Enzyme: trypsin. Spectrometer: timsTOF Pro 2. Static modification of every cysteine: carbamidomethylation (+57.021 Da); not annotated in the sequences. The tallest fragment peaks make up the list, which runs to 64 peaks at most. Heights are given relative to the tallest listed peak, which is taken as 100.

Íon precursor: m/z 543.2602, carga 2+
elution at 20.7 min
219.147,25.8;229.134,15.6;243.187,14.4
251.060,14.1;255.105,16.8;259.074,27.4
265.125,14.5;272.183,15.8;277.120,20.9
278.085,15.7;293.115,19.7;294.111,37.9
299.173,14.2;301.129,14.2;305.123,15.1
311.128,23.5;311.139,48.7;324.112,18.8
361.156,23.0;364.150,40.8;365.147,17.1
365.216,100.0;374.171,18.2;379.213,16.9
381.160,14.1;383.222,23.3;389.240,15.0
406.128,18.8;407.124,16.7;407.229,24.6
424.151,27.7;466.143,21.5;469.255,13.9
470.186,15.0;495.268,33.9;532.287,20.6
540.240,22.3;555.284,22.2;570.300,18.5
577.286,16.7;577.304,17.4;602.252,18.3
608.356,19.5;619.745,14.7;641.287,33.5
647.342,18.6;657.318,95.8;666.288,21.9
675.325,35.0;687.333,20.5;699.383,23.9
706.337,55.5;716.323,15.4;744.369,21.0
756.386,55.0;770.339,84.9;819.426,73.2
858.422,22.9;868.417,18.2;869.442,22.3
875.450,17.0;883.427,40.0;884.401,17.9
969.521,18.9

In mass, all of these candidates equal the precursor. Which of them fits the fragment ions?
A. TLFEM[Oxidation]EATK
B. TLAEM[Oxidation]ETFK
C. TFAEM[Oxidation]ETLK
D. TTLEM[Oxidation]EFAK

D
Tally of matched b and y ions: 0 for A, 0 for B, 0 for C and 4 for D.

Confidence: highly likely
Matched peaks: 365.216 = y3+ +FAK; 641.287 = y5+ +M[Oxidation]E; 770.339 = y6+ +E; 883.427 = y7+ +L; 706.337 = y6-CH4SO+; 819.426 = y7-CH4SO+